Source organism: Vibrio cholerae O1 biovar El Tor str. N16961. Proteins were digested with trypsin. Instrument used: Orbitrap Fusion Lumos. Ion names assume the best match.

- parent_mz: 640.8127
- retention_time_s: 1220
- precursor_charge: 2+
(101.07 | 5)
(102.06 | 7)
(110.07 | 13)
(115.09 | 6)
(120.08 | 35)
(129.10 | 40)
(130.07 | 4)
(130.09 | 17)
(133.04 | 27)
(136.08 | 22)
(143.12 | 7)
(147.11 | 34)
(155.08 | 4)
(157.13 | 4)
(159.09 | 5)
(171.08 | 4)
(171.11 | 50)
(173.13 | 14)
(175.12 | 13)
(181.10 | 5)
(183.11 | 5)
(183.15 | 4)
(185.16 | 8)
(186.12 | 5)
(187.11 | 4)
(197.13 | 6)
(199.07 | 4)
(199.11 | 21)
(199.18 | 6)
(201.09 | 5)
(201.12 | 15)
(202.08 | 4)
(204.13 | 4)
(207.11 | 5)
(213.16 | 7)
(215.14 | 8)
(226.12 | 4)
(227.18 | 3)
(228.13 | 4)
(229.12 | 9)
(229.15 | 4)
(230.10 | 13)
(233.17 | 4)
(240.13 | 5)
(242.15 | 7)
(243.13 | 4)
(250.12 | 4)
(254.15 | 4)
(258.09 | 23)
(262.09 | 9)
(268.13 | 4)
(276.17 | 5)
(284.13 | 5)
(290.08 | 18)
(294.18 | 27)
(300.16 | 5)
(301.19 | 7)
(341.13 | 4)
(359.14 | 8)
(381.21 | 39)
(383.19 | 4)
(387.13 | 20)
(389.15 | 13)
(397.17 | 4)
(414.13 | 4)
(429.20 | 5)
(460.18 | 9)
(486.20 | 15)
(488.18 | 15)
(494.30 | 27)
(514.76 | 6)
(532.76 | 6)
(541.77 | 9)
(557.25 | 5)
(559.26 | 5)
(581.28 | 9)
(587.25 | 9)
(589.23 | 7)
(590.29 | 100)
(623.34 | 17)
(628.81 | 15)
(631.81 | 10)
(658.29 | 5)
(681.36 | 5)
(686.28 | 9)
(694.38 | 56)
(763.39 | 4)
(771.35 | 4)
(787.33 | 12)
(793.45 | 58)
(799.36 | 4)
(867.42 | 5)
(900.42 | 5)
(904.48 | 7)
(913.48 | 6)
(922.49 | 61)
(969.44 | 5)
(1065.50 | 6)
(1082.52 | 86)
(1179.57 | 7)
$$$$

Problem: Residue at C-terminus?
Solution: That is lysine (K).

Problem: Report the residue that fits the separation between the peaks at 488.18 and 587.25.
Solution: Difference 99.07, in line with valine (V) (residue mass 99.07).

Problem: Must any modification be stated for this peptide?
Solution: Yes, it carries carbamidomethylation on C3.

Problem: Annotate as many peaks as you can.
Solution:
mz,ion
590.29,y10^2
1082.52,y9
922.49,y8
793.45,y7
694.38,y6
171.11,a2
129.10,y1-18
381.21,y3
120.08,imm(F)
147.11,y1
494.30,y4
294.18,y2
133.04,imm(C(cam))
258.09,internal PC(+57.02)
199.11,b2
387.13,internal PC(+57.02)E
290.08,internal C(+57.02)E
623.34,y5
130.09,y1-17
486.20,internal PC(+57.02)EV
488.18,b4
201.12,internal IS
173.13,internal IS-28
230.10,internal PC(+57.02)-28
389.15,internal C(+57.02)EV
787.33,b7
631.81,precursor-18^2
262.09,internal C(+57.02)E-28
541.77,y9^2
686.28,internal PC(+57.02)EVAE
460.18,a4
229.12,internal EV
587.25,b5
581.28,y10-18^2
359.14,b3
215.14,internal EI-28
102.06,imm(E)
1179.57,y10
904.48,y8-18
1065.50,y9-17
532.76,y9-18^2
900.42,b8
429.20,internal EVAE
658.29,b6
300.16,internal EVA
559.26,a5
183.11,internal IS-18
969.44,b9-18
201.09,internal AE
181.10,b2-18
276.17,y2-18
341.13,b3-18
243.13,internal EI

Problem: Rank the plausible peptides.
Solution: TPC(+57.02)EVAEISFK, confident, 99%

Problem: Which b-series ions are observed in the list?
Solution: b2, b3, b4, b5, b6, b7 and b8.

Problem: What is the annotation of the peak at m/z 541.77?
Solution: m/z 541.77: y9^2, the last 9 residues (CEVAEISFK), charge 2+.

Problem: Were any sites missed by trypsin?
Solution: It has none.

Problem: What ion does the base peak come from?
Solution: The signal at m/z 590.29 is annotated y10^2: the last 10 residues (PCEVAEISFK), charge 2+.